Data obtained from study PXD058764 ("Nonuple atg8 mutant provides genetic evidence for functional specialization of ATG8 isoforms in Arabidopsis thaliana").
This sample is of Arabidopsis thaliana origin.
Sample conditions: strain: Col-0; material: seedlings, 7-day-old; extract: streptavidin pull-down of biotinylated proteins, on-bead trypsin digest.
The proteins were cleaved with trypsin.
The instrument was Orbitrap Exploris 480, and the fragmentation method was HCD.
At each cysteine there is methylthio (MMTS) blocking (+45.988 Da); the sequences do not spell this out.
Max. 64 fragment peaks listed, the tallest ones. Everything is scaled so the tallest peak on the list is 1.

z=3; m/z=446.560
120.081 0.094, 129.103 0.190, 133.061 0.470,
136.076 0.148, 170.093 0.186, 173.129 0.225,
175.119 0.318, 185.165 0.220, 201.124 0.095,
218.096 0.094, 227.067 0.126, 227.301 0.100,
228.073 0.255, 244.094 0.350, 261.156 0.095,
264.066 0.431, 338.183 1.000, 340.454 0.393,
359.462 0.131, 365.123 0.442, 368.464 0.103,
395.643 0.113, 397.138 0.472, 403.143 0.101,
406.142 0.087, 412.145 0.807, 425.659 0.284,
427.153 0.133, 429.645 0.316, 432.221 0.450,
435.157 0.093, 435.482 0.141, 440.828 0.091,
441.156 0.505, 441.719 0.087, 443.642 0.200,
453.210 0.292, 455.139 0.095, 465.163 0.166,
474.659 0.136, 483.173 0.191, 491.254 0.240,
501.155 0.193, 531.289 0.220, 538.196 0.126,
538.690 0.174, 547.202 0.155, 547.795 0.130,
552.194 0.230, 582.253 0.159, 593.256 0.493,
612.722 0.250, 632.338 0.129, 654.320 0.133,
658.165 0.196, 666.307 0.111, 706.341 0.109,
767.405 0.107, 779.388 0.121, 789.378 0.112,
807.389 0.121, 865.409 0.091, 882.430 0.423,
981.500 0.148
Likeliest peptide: DQIVDLTVGNNK with a sodium ion in place of a proton (+21.982 Da) (unlocalised)
P(correct): 90%
From protein: Keratin, type I cytoskeletal 9 (KRT9, P35527)
Position in protein: 213-224
Species: Homo sapiens
Ion assignments: 129.103 y1-H2O, 227.067 b2-NH3, 244.094 b2, 261.156 y2, 432.221 y4, 441.719 y8 2+, 491.254 y9 2+, 531.289 y5, 547.795 y10 2+, 593.256 b5, 632.338 y6, 706.341 b6, 779.388 a7, 789.378 b7-H2O, 807.389 b7, 865.409 y8-NH3, 882.430 y8, 981.500 y9